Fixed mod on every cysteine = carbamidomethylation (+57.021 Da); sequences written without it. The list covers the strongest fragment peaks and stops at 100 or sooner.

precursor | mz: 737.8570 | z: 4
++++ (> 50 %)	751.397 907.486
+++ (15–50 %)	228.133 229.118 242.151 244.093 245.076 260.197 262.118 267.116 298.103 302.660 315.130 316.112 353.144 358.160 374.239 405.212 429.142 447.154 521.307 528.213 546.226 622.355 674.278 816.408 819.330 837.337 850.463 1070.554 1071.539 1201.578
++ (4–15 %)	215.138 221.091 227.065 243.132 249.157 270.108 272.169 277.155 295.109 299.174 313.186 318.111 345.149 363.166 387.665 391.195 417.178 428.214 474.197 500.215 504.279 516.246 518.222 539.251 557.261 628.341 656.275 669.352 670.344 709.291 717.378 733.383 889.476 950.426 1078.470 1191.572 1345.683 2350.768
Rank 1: EDAMVQYLQIAQDLEMYGVETFNIK (secure)
Bonds covered: 17 of 24
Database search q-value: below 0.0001
From protein: Antigen II/3 (elp, Q05768)
Ion assignments:
907.486 y8
751.397 y6
622.355 y5
1070.554 y9
429.142 b4-H2O
374.239 y3
315.130 internal AQD
316.112 b3
837.337 b7
521.307 y4
528.213 b5-H2O
298.103 b3-H2O
546.226 b5
850.463 y7
674.278 b6
244.093 internal QD
229.118 internal DL
1201.578 y10
260.197 y2
405.212 internal QYL
447.154 b4
819.330 b7-H2O
262.118 internal FN
242.151 internal LQ
267.116 internal MY-CO
358.160 internal DLE
245.076 b2
228.133 internal VQ
733.383 y6-H2O
950.426 b8
363.166 internal TFN
313.186 internal QIA
504.279 y4-NH3
889.476 y8-H2O
227.065 b2-H2O
295.109 internal MY
243.132 internal LE
221.091 internal YG
428.214 internal IAQD
249.157 internal YL-CO
277.155 internal YL
1191.572 b10
656.275 b6-H2O
318.111 internal DAM
391.195 internal VQY
417.178 internal DAMV
215.138 internal LE-CO

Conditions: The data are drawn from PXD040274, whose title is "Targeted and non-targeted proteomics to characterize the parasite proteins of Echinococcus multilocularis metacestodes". Sampled organism(s): Echinococcus multilocularis. Recorded for this sample: material: metacestode vesicle tissue; method: nanoLC C18, Q Exactive, data-dependent label-free. Proteolysis was carried out with trypsin. Fragmentation used: HCD.